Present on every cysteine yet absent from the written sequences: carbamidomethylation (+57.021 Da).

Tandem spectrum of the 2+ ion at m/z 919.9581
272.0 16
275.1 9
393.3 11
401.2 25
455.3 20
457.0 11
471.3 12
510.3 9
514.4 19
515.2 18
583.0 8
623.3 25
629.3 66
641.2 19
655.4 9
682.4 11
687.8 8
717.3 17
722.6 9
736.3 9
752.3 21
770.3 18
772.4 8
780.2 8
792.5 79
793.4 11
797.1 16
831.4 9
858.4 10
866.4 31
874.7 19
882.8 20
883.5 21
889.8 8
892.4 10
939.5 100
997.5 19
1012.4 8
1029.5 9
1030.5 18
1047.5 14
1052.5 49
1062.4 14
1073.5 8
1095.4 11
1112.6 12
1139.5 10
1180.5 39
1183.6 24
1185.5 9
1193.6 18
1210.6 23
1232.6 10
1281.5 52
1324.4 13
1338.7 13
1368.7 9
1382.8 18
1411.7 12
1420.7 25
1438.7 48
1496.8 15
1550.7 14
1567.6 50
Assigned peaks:
272.0,y2+ +PR
401.2,y3+ +E
514.4,y4+ +L
629.3,y5+ +D
792.5,y6+ +Y
939.5,y7+ +F
1052.5,y8+ +L
1180.5,y9+ +Q
1281.5,y10+ +T
1382.8,y11+ +T
1496.8,y12+ +N
1047.5,b9+
1210.6,b10+ +Y
1438.7,b12+ +DL
1567.6,b13+ +E
770.3,b7-NH3+
883.5,b8-NH3+
1029.5,b9-H2O+
1030.5,b9-NH3+
1193.6,b10-NH3+
1420.7,b12-H2O+
1550.7,b13-NH3+
641.2,b6-H2O+ or y10++
793.4,y6+ iso1
Best candidate: DNLNTTQLFYDLEPR
ID confidence: secure, 99%
Mods: none | Elemental formula: C81H123N21O28 | Calculated monoisotopic mass: 1837.8846 Da | Mass error: +9.2 ppm | Intensity explained: 60% | Bond coverage: 11 of 14 | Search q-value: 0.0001

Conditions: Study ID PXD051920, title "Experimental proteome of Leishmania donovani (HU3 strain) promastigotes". In terms of species, the sample is from Leishmania donovani. Sample conditions: strain: HU3; material: promastigote cells; time: mid-logarithmic growth phase; medium: RPMI with 10% fetal bovine serum and hemin. Protease: trypsin. Mass spectrometer used: LTQ Orbitrap Velos. Low-resolution MS/MS; allow 0.5 m/z on fragment masses.